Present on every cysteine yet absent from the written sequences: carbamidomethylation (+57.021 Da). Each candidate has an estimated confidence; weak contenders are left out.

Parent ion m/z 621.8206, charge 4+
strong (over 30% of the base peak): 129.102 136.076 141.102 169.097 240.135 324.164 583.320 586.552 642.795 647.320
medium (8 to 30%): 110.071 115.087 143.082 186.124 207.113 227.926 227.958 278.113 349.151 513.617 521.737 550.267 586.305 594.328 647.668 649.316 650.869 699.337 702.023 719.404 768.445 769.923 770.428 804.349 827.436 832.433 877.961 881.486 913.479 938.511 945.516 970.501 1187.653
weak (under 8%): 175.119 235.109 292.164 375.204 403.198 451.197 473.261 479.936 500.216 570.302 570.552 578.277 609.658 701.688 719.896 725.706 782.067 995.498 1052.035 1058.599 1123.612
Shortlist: {"AAPAAYNATDTHLEILGKPVM(+15.99)ER": "secure"}
Modified residues: oxidation on M21 | Elemental formula: C108H174N30O35S | Precursor mass error: +2.2 ppm | Matched intensity: 77% | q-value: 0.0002 | Observed mass: 2483.253 Da | Residues whose order the peaks leave open: G17-K18, M21-E22
Ion assignments: imm. H = 110.071, a2 = 115.087, imm. Y = 136.076, int. AP-28 = 141.102, b2 = 143.082, int. AP = 169.097, y1 = 175.119, int. GK = 186.124, int. AY-28 = 207.113, int. AY = 235.109, b3 = 240.135, int. YN = 278.113, y5-64^2 = 292.164, y5^2 = 324.164, int. AYN = 349.151, int. PAAY = 403.198, y3 = 451.197, y8^2 = 473.261, y12^3 = 479.936, y13^3 = 513.617, y4 = 550.267, y5-64 = 583.320, y21^4 = 586.305, y21^4 M+1 = 586.552, y10^2 = 594.328, y5 = 647.320, b13^2 = 649.316, y11^2 = 650.869, y18^3 = 701.688, y18^3 M+1 = 702.023, y12^2 = 719.404, y13^2 = 769.923, y13^2 M+1 = 770.428, y14^2 = 827.436, y7 = 832.433, y15^2 = 877.961, y16-64^2 = 881.486, y16^2 = 913.479, y8 = 945.516, y17^2 = 970.501, y18^2 = 1052.035, y9 = 1058.599, y10 = 1187.653

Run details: The study covers Mus musculus and Heterocephalus glaber. Experimental condition: extract: in-gel tryptic digest. The proteins underwent trypsin digestion. Spectra were acquired by HCD fragmentation; the instrument was Orbitrap Exploris 480.